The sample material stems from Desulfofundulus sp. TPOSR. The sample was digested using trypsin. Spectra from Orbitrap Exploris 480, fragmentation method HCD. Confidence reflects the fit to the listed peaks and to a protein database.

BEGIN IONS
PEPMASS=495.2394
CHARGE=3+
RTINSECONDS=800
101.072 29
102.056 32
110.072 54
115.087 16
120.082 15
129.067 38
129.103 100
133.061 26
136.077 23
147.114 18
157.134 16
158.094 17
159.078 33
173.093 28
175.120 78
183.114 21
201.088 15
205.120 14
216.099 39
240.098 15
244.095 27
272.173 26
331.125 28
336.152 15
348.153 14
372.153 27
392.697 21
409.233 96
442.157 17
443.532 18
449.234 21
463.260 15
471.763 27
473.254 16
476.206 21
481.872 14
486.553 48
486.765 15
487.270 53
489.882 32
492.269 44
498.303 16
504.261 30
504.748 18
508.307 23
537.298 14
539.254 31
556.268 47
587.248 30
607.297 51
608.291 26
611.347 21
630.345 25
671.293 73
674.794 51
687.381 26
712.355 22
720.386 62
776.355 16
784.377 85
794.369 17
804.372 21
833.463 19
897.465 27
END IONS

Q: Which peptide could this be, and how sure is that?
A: TNDQQILDM[+15.9949]PHR [confident]

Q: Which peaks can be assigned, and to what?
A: 175.12 -> y1; 409.23 -> y3; 205.12 -> y3++; 556.27 -> y4; 671.29 -> y5; 336.15 -> y5++; 784.38 -> y6; 392.70 -> y6++; 897.47 -> y7; 449.23 -> y7++; 216.10 -> b2; 331.13 -> b3; 587.25 -> b5; 158.09 -> y1-NH3; 492.27 -> y4-CH4SO; 607.30 -> y5-CH4SO; 720.39 -> y6-CH4SO; 833.46 -> y7-CH4SO; 504.26 -> y8-H2O++; 504.75 -> y8-NH3++; 442.16 -> b4-NH3; 372.15 -> internal DQQ; 101.07 -> immonium Q; 110.07 -> immonium H

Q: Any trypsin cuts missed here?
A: Zero missed sites.

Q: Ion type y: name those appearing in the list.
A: y1, y3, y4, y5, y6 and y7.

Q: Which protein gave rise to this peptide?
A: Glyceraldehyde-3-phosphate dehydrogenase (gap, A0A6N7IQ86, Desulfofundulus thermobenzoicus), residues 190 to 201; the same sequence is also encoded elsewhere (other genes: 1).

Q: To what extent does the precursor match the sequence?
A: Theory gives m/z 495.2368; the error is then +5.3 ppm.